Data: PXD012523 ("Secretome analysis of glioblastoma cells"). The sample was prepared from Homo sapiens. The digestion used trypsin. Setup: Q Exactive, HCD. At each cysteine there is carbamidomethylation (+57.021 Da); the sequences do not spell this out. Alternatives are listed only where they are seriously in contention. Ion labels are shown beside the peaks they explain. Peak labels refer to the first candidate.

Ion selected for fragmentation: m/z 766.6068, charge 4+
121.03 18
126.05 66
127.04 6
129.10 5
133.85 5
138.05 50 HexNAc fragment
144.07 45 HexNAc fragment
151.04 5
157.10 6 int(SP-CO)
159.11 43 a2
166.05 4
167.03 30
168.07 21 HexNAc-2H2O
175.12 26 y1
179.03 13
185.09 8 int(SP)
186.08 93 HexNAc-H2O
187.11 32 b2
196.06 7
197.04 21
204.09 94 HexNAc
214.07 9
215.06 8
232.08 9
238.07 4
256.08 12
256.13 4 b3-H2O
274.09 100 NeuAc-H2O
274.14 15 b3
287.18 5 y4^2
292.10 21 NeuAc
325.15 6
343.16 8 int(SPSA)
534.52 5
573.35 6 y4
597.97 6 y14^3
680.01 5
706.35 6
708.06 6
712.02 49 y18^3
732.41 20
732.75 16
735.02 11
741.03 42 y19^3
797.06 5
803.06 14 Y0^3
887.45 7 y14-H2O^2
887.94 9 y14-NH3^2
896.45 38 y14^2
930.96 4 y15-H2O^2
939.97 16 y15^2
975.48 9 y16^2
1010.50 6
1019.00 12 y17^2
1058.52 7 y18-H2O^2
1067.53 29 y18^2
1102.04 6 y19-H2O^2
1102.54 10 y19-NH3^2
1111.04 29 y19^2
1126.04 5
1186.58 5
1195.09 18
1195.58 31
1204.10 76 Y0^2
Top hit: SVSPSASPVVCYQSNRDELRR with O-linked sugar of composition HexNAc1Hex1NeuAc1 (+656.228 Da); the site is not settled [probable, 90%]